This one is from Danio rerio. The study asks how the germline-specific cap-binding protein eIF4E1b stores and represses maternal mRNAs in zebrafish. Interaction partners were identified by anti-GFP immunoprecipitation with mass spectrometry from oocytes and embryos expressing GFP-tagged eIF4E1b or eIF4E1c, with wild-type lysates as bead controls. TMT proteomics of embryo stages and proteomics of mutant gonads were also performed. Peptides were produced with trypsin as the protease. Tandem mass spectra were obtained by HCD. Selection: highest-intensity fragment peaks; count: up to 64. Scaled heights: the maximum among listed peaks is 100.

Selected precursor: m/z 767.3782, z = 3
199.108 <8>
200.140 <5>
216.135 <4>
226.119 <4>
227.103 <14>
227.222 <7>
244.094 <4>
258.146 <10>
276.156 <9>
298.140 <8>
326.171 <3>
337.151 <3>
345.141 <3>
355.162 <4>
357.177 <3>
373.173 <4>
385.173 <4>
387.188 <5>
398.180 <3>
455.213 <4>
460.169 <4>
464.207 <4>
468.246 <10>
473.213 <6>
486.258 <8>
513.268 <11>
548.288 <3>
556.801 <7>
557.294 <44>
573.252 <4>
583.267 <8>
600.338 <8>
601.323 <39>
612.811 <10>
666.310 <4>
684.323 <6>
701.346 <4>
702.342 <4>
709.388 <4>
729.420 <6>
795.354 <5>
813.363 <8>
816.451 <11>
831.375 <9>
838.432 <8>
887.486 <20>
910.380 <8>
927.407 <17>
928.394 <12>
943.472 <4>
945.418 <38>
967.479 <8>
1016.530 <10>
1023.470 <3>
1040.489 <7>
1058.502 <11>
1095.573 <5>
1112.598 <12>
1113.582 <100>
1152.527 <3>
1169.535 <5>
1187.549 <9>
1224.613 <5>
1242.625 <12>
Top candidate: EDKLDTENIEPEASKPVEQ(+0.98)K [probable, 95%]
Molecular formula: C97H158N24O40
Calculated monoisotopic mass: 2299.1067 Da
Precursor error: +2.6 ppm
Bond coverage: 12 of 19
Organism: Danio rerio
Observed mass: 2299.113 Da
Order taken from the database: E1-K3, D5-E7, P16-E18, Q19-K20
Matched peaks:
m/z 199.108: internal EP-28
m/z 216.135: internal SK
m/z 227.103: internal EP
m/z 244.094: internal EN
m/z 258.146: y2-18
m/z 276.156: y2
m/z 298.140: internal PEA
m/z 326.171: internal PVE
m/z 345.141: internal TEN
m/z 355.162: b3-18
m/z 357.177: internal ENI
m/z 373.173: b3
m/z 385.173: internal PEAS
m/z 387.188: y3-18
m/z 455.213: internal PVEQ(+0.98)
m/z 460.169: internal DTEN
m/z 464.207: b8-18(2+)
m/z 468.246: b4-18
m/z 473.213: b8(2+)
m/z 486.258: b4
m/z 513.268: internal PEASK
m/z 548.288: y10-18(2+)
m/z 557.294: y10(2+)
m/z 601.323: y5
m/z 612.811: y11-18(2+)
m/z 684.323: b6-18
m/z 729.420: y6
m/z 813.363: b7-18
m/z 816.451: y7
m/z 831.375: b7
m/z 887.486: y8
m/z 927.407: b8-18
m/z 928.394: b8-17
m/z 945.418: b8
m/z 1016.530: y9
m/z 1040.489: b9-18
m/z 1058.502: b9
m/z 1095.573: y10-18
m/z 1113.582: y10
m/z 1169.535: b10-18
m/z 1187.549: b10
m/z 1224.613: y11-18
m/z 1242.625: y11